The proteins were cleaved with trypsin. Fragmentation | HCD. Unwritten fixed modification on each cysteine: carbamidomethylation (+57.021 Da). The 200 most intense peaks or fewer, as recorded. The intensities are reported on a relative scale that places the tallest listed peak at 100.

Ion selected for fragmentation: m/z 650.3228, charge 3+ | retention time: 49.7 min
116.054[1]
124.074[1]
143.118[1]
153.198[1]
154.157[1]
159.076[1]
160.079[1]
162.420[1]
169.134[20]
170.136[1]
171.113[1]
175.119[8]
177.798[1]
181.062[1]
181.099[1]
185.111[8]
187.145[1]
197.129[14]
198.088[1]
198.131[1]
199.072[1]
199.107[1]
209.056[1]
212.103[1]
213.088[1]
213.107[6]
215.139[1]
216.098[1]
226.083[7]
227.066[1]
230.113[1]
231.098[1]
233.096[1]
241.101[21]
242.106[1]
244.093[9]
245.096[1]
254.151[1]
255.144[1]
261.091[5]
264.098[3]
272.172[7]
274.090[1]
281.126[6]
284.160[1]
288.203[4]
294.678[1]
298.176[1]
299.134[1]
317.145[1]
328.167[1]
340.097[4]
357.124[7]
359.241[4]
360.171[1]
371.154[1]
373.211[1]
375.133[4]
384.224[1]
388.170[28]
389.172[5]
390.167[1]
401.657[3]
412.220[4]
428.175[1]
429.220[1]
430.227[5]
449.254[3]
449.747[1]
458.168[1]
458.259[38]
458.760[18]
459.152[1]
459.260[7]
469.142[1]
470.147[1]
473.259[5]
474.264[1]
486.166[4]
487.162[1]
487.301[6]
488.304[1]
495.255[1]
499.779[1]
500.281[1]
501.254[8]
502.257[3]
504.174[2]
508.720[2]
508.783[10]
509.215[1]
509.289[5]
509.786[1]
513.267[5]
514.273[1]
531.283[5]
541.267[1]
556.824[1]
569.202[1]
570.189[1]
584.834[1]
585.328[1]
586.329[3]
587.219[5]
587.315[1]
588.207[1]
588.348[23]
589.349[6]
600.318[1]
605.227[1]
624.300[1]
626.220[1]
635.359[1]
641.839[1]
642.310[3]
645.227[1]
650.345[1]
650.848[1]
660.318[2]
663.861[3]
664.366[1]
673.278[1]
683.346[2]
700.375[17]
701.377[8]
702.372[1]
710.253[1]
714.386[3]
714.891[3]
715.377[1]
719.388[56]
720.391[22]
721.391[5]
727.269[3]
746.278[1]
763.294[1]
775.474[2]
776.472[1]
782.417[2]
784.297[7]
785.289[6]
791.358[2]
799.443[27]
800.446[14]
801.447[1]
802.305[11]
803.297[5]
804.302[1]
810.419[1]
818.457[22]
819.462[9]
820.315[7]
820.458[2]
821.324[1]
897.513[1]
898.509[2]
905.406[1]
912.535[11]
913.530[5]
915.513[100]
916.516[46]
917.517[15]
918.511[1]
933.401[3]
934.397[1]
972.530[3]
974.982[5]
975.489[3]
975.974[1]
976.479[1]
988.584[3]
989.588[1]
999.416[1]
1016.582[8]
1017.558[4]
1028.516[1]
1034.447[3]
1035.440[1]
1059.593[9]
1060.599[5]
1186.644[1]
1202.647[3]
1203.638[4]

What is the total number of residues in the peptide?
It has 18 residues.

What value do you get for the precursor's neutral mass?
Result 1947.947 Da; calc: (m/z − 1.00728) × 3.

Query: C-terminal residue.
Residue: arginine (R).

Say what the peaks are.
175.119  y1
288.203  y2
359.241  y3
487.301  y4
588.348  y5
294.678  y5 2+
719.388  y6
818.457  y7
915.513  y8
458.259  y8 2+
508.783  y9 2+
244.093  b2
375.133  b3
504.174  b4
605.227  b5
763.294  b7
820.315  b8
933.401  b9
1034.447  b10
449.254  y8-H2O 2+
449.747  y8-NH3 2+
499.779  y9-H2O 2+
584.834  y11-H2O 2+
635.359  y12-H2O 2+
663.861  y13-H2O 2+
714.386  y14-H2O 2+
226.083  b2-H2O
227.066  b2-NH3
357.124  b3-H2O
486.166  b4-H2O
587.219  b5-H2O
802.305  b8-H2O
803.297  b8-NH3
216.098  a2
905.406  a9
974.982  parent 2+
143.118  internal GL-CO
159.076  internal TG
169.134  internal PV-CO
171.113  internal GL
181.099  internal TP-H2O
187.145  internal LT-CO
197.129  internal PV
199.107  internal TP
212.103  internal TQ-H2O
213.088  internal ET-H2O
215.139  internal LT
230.113  internal TQ
231.098  internal ET
233.096  internal MT
261.091  internal ME
298.176  internal TPV
317.145  internal TGTG
328.167  internal PVM
373.211  internal TGLT
429.220  internal TPVM
170.136  internal PV-CO isotope
198.131  internal PV isotope
245.096  b2 isotope
458.760  y8 2+ isotope
459.260  y8 2+ 2nd isotope
488.304  y4 isotope
500.281  y9-H2O 2+ isotope
509.289  y9 2+ isotope
589.349  y5 isotope
664.366  y13-H2O 2+ isotope
714.891  y14-H2O 2+ isotope
720.391  y6 isotope
721.391  y6 2nd isotope
804.302  b8-NH3 isotope
819.462  y7 isotope
820.458  y7 2nd isotope
821.324  b8 isotope
916.516  y8 isotope
917.517  y8 2nd isotope
934.397  b9 isotope
975.489  parent 2+ isotope

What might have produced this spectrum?
1) ENMETGTGLTPVMTQALR, probability 99%

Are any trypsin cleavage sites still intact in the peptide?
The peptide contains none.